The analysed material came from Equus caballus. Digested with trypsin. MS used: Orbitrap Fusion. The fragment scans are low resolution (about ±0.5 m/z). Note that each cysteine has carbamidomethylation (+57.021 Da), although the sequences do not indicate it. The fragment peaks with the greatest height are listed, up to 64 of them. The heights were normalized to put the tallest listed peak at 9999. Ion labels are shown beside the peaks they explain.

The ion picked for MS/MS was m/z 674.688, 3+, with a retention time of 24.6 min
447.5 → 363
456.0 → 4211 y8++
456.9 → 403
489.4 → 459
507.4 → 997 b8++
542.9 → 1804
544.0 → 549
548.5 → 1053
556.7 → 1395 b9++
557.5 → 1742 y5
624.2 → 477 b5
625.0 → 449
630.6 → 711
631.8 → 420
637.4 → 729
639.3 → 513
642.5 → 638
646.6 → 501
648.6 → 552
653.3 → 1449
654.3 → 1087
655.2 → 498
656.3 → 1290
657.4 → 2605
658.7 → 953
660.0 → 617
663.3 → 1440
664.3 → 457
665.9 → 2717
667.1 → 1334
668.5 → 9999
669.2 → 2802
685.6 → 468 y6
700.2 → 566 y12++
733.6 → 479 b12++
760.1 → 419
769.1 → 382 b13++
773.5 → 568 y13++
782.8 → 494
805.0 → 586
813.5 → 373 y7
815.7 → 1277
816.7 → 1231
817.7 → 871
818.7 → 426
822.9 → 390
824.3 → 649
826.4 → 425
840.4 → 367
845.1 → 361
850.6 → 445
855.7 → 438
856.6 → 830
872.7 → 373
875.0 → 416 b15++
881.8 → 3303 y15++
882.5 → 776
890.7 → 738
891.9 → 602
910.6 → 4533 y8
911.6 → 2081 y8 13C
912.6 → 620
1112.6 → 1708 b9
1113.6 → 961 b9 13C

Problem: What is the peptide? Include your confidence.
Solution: IM(ox)ESFKNM(ox)VPQQALVVR 99%

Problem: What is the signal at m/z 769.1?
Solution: The peak at m/z 769.1 is b13++: the first 13 residues (IMESFKNMVPQQA), charge 2+.

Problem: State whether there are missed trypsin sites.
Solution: 1, namely after K6.